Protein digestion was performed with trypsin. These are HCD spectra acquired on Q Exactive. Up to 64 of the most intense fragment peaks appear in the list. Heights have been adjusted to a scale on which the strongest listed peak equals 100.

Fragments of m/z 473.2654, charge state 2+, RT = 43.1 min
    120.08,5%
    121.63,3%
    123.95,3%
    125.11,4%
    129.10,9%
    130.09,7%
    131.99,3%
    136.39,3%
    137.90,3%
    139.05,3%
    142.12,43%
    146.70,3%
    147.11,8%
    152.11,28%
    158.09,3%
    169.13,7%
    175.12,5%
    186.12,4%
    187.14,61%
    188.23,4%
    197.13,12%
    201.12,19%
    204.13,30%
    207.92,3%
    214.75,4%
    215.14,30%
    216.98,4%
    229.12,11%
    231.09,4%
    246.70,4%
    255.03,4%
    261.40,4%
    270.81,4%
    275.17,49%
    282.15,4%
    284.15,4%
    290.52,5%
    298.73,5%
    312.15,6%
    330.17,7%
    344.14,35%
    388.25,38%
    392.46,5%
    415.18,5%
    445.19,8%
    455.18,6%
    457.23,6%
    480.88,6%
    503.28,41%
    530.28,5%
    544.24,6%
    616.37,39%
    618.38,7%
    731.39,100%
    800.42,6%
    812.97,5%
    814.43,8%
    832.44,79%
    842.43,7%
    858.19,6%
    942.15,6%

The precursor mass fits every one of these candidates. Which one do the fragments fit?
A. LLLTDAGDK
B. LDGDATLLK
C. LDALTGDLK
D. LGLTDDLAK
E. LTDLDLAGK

LTDLDLAGK, candidate E.

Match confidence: very strong
Annotation: 147.11 [y1]; 204.13 [y2]; 275.17 [y3]; 388.25 [y4]; 503.28 [y5]; 616.37 [y6]; 731.39 [y7]; 832.44 [y8]; 215.14 [b2]; 330.17 [b3]; 129.10 [y1-H2O]; 130.09 [y1-NH3]; 186.12 [y2-H2O]; 814.43 [y8-H2O]; 197.13 [b2-H2O]; 312.15 [b3-H2O]; 187.14 [a2]; 201.12 [internal-DL-CO]; 229.12 [internal-DL]; 344.14 [internal-DLD]; 445.19 [internal-TDLD]; 457.23 [internal-DLDL]